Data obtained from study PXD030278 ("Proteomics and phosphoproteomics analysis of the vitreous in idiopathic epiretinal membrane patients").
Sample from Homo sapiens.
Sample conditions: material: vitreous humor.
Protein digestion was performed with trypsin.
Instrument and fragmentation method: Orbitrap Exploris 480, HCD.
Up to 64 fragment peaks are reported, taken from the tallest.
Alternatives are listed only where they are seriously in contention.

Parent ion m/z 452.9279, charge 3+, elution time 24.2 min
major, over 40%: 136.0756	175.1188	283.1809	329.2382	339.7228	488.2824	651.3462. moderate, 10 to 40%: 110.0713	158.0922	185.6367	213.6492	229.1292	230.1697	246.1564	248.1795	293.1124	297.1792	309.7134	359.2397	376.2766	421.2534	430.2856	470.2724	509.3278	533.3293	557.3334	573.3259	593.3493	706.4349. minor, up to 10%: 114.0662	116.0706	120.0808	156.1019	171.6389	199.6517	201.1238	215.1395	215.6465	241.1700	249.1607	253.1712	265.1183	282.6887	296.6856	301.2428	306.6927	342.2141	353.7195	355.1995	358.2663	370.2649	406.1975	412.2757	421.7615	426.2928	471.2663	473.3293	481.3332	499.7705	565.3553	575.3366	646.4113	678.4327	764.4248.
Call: [TMT6plex]-K[Lactyl]YLYEIAR - 75%
Fragment assignments: y1 = 175.12, y2 = 246.16, y3 = 359.24, y4 = 488.28, y5 = 651.35, y6 = 764.42, b1 = 430.29, b1^2 = 215.65, b2 = 593.35, b2^2 = 297.18, b3 = 706.43, b3^2 = 353.72, b5^2 = 499.77, y1-NH3 = 158.09, y2-NH3 = 229.13, y3-NH3 = 342.21, y4-H2O = 470.27, b2-H2O = 575.34, a2 = 565.36, a3 = 678.43, int(YE-CO) = 265.12, int(YE) = 293.11, int(LYE) = 406.20, imm(Y) = 136.08, tag ion = 230.17